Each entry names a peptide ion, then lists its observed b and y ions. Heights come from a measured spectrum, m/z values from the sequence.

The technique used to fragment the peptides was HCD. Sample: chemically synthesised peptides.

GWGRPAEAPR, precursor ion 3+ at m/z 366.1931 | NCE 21
[172.1080,1] [y3 2+]
[175.1190,1] [y1]
[229.1190,1] [b4 2+]
[244.1080,8] [b2]
[272.1717,1] [y2]
[277.6453,1] [b5 2+]
[313.1639,1] [b6 2+]
[320.6743,1] [y6 2+]
[343.2088,2] [y3]
[377.6852,1] [b7 2+]
[398.7249,1] [y7 2+]
[413.2037,1] [b8 2+]
[427.2356,100] [y8 2+]
[457.2306,1] [b4]
[472.2514,1] [y4]
[520.2752,1] [y9 2+]
[543.2885,1] [y5]
[625.3205,1] [b6]
[640.3413,2] [y6]
[754.3631,1] [b7]

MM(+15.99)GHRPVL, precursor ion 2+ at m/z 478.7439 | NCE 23
[132.1019,3] [y1]
[231.1703,2] [y2]
[279.0832,26] [b2]
[311.1952,2] [y5 2+]
[328.2231,21] [y3]
[336.1046,7] [b3]
[339.7059,11] [y6 2+]
[363.6624,1] [b6 2+]
[413.1966,53] [b7 2+]
[473.1635,10] [b4]
[484.3242,21] [y4]
[621.3831,12] [y5]
[629.2646,26] [b5]
[678.4045,100] [y6]
[825.4399,12] [y7]

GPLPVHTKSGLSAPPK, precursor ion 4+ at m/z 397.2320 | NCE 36
[147.1128,17] [y1]
[155.0815,34] [b2]
[171.1128,9] [y3 2+]
[244.1656,63] [y2]
[268.1656,2] [b3]
[341.2183,100] [y3]
[412.2554,9] [y4]
[440.2541,5] [y13 3+]
[499.2875,8] [y5]
[544.3166,2] [b11 2+]
[561.8170,5] [y11 2+]
[612.3715,2] [y6]
[756.4250,5] [y8]
[884.5200,3] [y9]
[985.5677,4] [y10]

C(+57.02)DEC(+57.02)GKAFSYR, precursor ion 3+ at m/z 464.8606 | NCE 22
[175.1190,5] [y1]
[276.0649,27] [b2]
[286.6450,7] [y4 2+]
[322.1635,8] [y5 2+]
[338.1823,13] [y2]
[375.6309,11] [b6 2+]
[386.2110,3] [y6 2+]
[405.1075,9] [b3]
[411.1495,13] [b7 2+]
[414.7218,34] [y7 2+]
[425.2143,49] [y3]
[494.7371,45] [y8 2+]
[559.2584,99] [y9 2+]
[565.1381,3] [b4]
[572.2827,41] [y4]
[616.7719,100] [y10 2+]
[622.1595,4] [b5]
[643.3198,45] [y5]
[750.2545,4] [b6]
[821.2916,4] [b7]

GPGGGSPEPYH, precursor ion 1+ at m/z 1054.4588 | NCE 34
[155.0815,3] [b2]
[156.0768,65] [y1]
[212.1030,3] [b3]
[269.1244,8] [b4]
[319.1401,18] [y2]
[326.1459,5] [b5]
[413.1779,9] [b6]
[416.1928,100] [y3]
[510.2307,4] [b7]
[545.2354,4] [y4]
[639.2733,16] [b8]
[642.2882,35] [y5]
[729.3203,7] [y6]
[736.3260,2] [b9]
[786.3417,3] [y7]
[843.3632,6] [y8]
[899.3893,8] [b10]
[900.3846,7] [y9]
[997.4374,4] [y10]

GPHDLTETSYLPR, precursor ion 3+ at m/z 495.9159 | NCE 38
[136.5895,2] [y2 2+]
[155.0815,6] [b2]
[175.1190,37] [y1]
[193.1315,1] [y3 2+]
[272.1717,99] [y2]
[274.6632,1] [y4 2+]
[292.1404,13] [b3]
[311.1532,2] [b6 2+]
[318.1792,2] [y5 2+]
[375.6745,1] [b7 2+]
[385.2558,80] [y3]
[407.1674,33] [b4]
[426.1983,1] [b8 2+]
[520.2514,21] [b5]
[548.3191,100] [y4]
[621.2991,15] [b6]
[635.3511,90] [y5]
[736.3988,33] [y6]
[750.3417,10] [b7]
[851.3893,2] [b8]
[865.4414,4] [y7]
[938.4214,2] [b9]

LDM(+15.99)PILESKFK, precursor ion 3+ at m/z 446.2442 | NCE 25
[147.1128,6] [y1]
[211.6417,1] [y3 2+]
[229.1183,32] [b2]
[255.1577,18] [y4 2+]
[294.1812,13] [y2]
[319.6790,4] [y5 2+]
[376.1537,29] [b3]
[376.2211,12] [y6 2+]
[422.2762,4] [y3]
[432.7631,3] [y7 2+]
[473.2065,14] [b4]
[481.2895,100] [y8 2+]
[509.3082,39] [y4]
[554.8072,86] [y9 2+]
[586.2905,39] [b5]
[595.8099,1] [b10 2+]
[612.3207,84] [y10 2+]
[638.3508,61] [y5]
[699.3746,8] [b6]
[751.4349,59] [y6]
[828.4172,1] [b7]
[864.5189,9] [y7]
[961.5717,45] [y8]

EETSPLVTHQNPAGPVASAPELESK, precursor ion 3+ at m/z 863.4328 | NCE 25
[147.1128,25] [y1]
[234.1448,25] [y2]
[259.0925,13] [b2]
[447.1722,47] [b4]
[564.3008,73] [y11 2+]
[592.8115,22] [y12 2+]
[676.8564,34] [y14 2+]
[702.3668,85] [y6]
[733.8779,16] [y15 2+]
[773.4039,59] [y7]
[779.8784,17] [b15 2+]
[860.4360,100] [y8]
[864.9312,67] [b17 2+]
[908.4472,16] [b18 2+]
[916.9605,21] [y18 2+]
[931.4731,87] [y9]
[1071.5631,83] [y21 2+]
[1127.5942,46] [y11]
[1184.6157,55] [y12]
[1236.5854,28] [b11]
[1255.6528,23] [y13]
[1404.6754,31] [b13]
[1461.6969,32] [b14]

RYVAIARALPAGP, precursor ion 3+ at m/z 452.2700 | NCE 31
[116.0706,100] [y1]
[173.0921,87] [y2]
[244.1292,1] [y3]
[302.1843,1] [b5 2+]
[320.1717,1] [b2]
[337.7029,1] [b6 2+]
[341.1819,4] [y4]
[415.7534,12] [b7 2+]
[419.2401,2] [b3]
[433.2664,1] [y9 2+]
[451.2720,20] [b8 2+]
[490.2773,4] [b4]
[507.8140,56] [b9 2+]
[556.3404,14] [b10 2+]
[591.8589,66] [b11 2+]
[603.3613,4] [b5]
[620.3697,95] [b12 2+]
[674.3984,1] [b6]
[752.4413,1] [y8]

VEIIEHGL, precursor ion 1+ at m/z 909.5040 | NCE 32
[229.1183,38] [b2]
[326.1823,100] [y3]
[342.2024,48] [b3]
[455.2249,21] [y4]
[455.2864,13] [b4]
[568.3090,14] [y5]
[584.3290,11] [b5]
[681.3930,11] [y6]
[721.3879,24] [b6]
[778.4094,16] [b7]

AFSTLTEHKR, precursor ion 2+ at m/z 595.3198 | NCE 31
[175.1190,17] [y1]
[219.1128,42] [b2]
[303.2139,9] [y2]
[306.1448,11] [b3]
[335.6852,3] [y5 2+]
[392.2272,11] [y6 2+]
[407.1925,2] [b4]
[440.2728,22] [y3]
[442.7511,24] [y7 2+]
[486.2671,71] [y8 2+]
[559.8013,35] [y9 2+]
[569.3154,18] [y4]
[670.3631,83] [y5]
[783.4471,51] [y6]
[884.4948,37] [y7]
[887.4258,2] [b8]
[971.5269,100] [y8]
[1015.5208,8] [b9]